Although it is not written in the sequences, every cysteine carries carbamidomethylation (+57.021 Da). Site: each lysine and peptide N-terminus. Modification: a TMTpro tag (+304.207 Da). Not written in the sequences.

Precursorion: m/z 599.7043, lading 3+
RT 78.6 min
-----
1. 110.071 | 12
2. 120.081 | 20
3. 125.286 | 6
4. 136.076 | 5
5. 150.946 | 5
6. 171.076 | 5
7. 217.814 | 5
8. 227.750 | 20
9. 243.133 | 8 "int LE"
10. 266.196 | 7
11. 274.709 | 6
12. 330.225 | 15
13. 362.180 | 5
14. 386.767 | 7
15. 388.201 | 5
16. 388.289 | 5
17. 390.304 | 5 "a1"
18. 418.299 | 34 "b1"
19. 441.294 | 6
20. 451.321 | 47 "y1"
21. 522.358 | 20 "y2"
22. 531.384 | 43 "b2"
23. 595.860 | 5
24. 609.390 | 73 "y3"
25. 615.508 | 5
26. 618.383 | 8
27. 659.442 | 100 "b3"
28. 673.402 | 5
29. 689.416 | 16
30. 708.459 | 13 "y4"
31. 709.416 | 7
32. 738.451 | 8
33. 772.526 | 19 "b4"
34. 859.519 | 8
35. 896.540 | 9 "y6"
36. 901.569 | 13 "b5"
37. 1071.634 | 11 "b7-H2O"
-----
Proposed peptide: LLQLESTVSAK
Certainty: 0.99
Other candidates: none found
Mods: only the fixed ones; Formula: C68[13C]14H143N15[15N]4O24; Calculated monoisotopic mass: 1796.0904 Da; Precursor mass error: +0.3 ppm; Explained intensity: 67%; Taxon: Homo sapiens; Measured neutral mass: 1796.091 Da; Order not shown by the fragments: S6-T7

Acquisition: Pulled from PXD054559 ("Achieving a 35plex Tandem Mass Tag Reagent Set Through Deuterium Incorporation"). Sample organism: Homo sapiens. Digestion enzyme: trypsin. Dissociation method: HCD.